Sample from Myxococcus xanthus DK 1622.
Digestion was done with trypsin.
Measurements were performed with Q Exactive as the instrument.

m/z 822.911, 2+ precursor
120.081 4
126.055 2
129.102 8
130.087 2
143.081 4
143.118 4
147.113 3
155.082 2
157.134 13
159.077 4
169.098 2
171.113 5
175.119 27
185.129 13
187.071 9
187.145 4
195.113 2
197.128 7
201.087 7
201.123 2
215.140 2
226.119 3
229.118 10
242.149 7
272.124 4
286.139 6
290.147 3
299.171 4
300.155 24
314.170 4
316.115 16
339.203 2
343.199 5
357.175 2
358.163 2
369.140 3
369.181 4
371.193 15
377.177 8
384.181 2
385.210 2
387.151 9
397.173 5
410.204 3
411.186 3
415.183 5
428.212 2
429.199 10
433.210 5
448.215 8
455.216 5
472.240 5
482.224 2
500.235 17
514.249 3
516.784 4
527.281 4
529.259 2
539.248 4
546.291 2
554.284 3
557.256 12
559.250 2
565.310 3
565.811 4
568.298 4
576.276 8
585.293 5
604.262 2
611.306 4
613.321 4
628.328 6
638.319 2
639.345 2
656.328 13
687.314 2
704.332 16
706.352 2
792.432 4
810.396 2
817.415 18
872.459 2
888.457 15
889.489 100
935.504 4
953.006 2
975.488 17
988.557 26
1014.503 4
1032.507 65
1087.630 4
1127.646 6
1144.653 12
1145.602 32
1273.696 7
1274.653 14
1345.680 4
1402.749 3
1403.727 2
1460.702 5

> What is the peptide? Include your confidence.
ALDAELGSAIQQASDR (confidence 99%)

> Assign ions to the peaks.
internal LG-CO at 143.118, a(2) at 157.134, internal SA at 159.077, internal LG at 171.113, y(1) at 175.119, b(2) at 185.129, internal DA at 187.071, internal AE at 201.087, internal LD-CO at 201.123, internal LD at 229.118, y(2) at 290.147, b(3) at 300.155, internal AEL at 314.170, internal DAE at 316.115, a(4) at 343.199, b(4) at 371.193, y(3) at 377.177, internal LDAE at 429.199, y(4) at 448.215, a(5) at 472.240, b(5)-H2O at 482.224, b(5) at 500.235, y(5)-NH3 at 559.250, y(5) at 576.276, b(6) at 613.321, y(6)-NH3 at 687.314, y(6) at 704.332, b(9)-H2O at 810.396, y(7) at 817.415, y(8) at 888.457, y(9) at 975.488, y(10)-H2O at 1014.503, y(10) at 1032.507, y(11) at 1145.602, y(12) at 1274.653, y(13) at 1345.680, y(14) at 1460.702
Probably co-isolated: AAVEEGVVPGGGVAYIR (2+), giving b(2) at 143.081, b(3) at 242.149, b(6) at 557.256, b(7) at 656.328, y(8) at 792.432, y(9) at 889.489, y(10) at 988.557, y(11) at 1087.630, y(12) at 1144.653, y(13) at 1273.696